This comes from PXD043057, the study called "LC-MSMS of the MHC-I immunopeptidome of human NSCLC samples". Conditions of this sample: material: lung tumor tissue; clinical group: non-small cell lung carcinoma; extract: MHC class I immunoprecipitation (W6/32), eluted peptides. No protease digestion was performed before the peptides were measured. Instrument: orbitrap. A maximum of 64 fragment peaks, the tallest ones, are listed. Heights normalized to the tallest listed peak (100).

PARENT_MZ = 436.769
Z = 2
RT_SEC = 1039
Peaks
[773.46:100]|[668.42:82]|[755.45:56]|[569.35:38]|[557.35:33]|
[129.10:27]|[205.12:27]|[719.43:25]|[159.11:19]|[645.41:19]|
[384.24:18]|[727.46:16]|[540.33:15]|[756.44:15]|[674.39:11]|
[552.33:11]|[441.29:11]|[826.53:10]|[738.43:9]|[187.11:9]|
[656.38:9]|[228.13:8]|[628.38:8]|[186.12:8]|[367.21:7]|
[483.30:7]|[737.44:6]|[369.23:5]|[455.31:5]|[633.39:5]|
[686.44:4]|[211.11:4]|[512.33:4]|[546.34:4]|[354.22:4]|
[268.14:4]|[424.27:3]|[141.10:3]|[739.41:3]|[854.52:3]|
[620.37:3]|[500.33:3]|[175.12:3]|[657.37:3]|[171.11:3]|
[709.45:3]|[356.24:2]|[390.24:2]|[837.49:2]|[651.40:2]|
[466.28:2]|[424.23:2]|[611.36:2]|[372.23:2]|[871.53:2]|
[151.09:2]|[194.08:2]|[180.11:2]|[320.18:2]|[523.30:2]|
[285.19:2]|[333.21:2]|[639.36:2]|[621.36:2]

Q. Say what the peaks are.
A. 186.12 = internal GK, 187.11 = y2-18, 205.12 = y2, 211.11 = b2-17, 228.13 = b2, 285.19 = internal VGK, 333.21 = y3, 356.24 = a3, 367.21 = b3-17, 369.23 = b7-18^2, 372.23 = y4-18, 384.24 = b3, 390.24 = y4, 441.29 = internal RVGK, 455.31 = a4, 466.28 = b4-17, 483.30 = b4, 512.33 = a5, 523.30 = b5-17, 540.33 = b5, 628.38 = y6-17, 645.41 = y6, 651.40 = b6-17, 668.42 = b6, 727.46 = a7, 737.44 = b7-18, 738.43 = b7-17, 755.45 = b7, 756.44 = y7-17, 773.46 = y7

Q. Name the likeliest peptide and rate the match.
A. {"VQRVGKSV": 0.99}

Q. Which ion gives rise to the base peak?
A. It is y7 at m/z 773.46: the last 7 residues (QRVGKSV), charge 1+.

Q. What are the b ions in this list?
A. b2, b3, b4, b5, b6 and b7.